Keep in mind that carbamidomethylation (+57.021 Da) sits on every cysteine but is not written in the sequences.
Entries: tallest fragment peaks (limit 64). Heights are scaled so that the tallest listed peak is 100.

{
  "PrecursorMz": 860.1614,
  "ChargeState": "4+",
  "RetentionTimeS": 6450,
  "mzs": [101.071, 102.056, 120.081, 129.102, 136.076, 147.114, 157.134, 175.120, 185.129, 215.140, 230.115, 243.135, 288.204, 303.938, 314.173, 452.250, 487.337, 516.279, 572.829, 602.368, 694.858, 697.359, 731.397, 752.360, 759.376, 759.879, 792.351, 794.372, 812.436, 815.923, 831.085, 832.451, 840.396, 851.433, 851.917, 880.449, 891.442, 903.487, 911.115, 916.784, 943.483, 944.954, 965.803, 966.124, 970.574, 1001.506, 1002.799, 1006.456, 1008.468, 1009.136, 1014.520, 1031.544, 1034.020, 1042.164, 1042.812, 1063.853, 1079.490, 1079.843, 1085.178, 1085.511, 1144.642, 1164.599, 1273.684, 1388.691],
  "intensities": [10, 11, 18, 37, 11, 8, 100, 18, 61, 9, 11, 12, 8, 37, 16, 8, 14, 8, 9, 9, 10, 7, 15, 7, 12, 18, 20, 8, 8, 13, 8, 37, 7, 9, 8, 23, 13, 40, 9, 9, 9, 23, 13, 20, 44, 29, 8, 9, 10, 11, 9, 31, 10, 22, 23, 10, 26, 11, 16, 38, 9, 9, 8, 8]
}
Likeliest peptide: ALETQM(+15.99)EEMKTQLEELEDELQATEDAKLR
Chance of being right: 55%
Next best: ALETQMEEM(+15.99)KTQLEELEDELQATEDAKLR (45%)
Too few site-determining ions to place the modification firmly.
Source protein: Myosin-11 (Myh11, Q69ZX3) | Position in protein: 1548-1576 | Taxon: Mus musculus | Neutral mass: 3436.616 Da
Explained peaks (best match):
| m/z | ion |
|---|---|
| 101.07 | imm(Q) |
| 102.06 | imm(E) |
| 157.13 | a2 |
| 175.12 | y1 |
| 185.13 | b2 |
| 215.14 | internal-LE-CO |
| 230.12 | internal-TQ |
| 243.14 | internal-LE |
| 288.20 | y2 |
| 314.17 | b3 |
| 452.25 | y8^2 |
| 487.34 | y4 |
| 516.28 | y9^2 |
| 572.83 | y10^2 |
| 602.37 | y5 |
| 694.86 | y12^2 |
| 731.40 | y6 |
| 759.38 | y13^2 |
| 759.88 | y13^2 13C |
| 815.92 | y14^2 |
| 832.45 | y7 |
| 880.45 | y15^2 |
| 903.49 | y8 |
| 916.78 | y23^3 |
| 944.95 | y16^2 |
| 965.80 | y24^3 |
| 1001.51 | y17^2 |
| 1008.47 | y25^3 |
| 1014.52 | y9-NH3 |
| 1031.54 | y9 |
| 1042.16 | y26^3 |
| 1085.18 | y27^3 |
| 1085.51 | y27^3 13C |
| 1144.64 | y10 |
| 1273.68 | y11 |
| 1388.69 | y12 |

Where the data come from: The sample derives from Mus musculus. Conditions of this sample: genotype: wild type; health: healthy. Protease for the digest: trypsin. Fragmentation by HCD; spectra measured on Q Exactive HF-X.